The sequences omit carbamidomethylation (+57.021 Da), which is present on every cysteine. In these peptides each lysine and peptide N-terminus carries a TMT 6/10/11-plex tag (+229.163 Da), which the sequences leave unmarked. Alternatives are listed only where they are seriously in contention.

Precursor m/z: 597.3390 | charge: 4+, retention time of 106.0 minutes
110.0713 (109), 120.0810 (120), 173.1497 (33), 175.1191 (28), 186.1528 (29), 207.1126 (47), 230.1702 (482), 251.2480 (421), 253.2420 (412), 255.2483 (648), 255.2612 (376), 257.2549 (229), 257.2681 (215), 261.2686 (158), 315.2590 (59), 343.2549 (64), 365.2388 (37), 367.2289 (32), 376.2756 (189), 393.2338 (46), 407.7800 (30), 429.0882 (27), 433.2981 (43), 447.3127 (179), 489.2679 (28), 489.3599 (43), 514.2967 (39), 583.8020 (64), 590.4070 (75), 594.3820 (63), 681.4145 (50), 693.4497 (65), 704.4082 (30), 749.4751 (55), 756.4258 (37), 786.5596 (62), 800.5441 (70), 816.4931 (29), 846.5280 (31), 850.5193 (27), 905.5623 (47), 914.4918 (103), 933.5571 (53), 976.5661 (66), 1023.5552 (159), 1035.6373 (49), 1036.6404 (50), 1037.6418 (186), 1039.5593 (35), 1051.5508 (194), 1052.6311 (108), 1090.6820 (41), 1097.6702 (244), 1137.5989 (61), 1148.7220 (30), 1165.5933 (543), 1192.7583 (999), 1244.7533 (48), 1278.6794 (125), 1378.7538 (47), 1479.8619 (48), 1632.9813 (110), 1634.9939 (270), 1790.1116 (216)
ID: HFIETGHNIVLSQSFAK - very strong
Formula: C104[13C]8H174N26[15N]2O29; Calculated monoisotopic mass: 2385.3211 Da; Bond coverage: 11 of 16; Protein: Aspartate aminotransferase (A0A3Q2FD41); Organism: Cyprinodon variegatus
Ions assigned:
mz,ion
376.28,y1
447.31,y2
594.38,y3
681.41,y4
367.23,b1
514.30,b2
756.43,b4
914.49,b6
1051.55,b7
1165.59,b8
1278.68,b9
1023.56,a7
1137.60,a8
110.07,imm(H)
120.08,imm(F)
230.17,intact tag

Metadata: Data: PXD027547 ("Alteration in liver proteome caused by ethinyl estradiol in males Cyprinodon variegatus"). Sample species: Cyprinodon variegatus. Experimental condition: run type: fraction series; material: liver; sex: male; TMT mix: 5 ethinyl estradiol 100 ng/L pools and 5 solvent control (DMSO) pools; time: 7 days exposure. Digestion of the proteins employed trypsin. Instrument = LTQ Orbitrap Elite.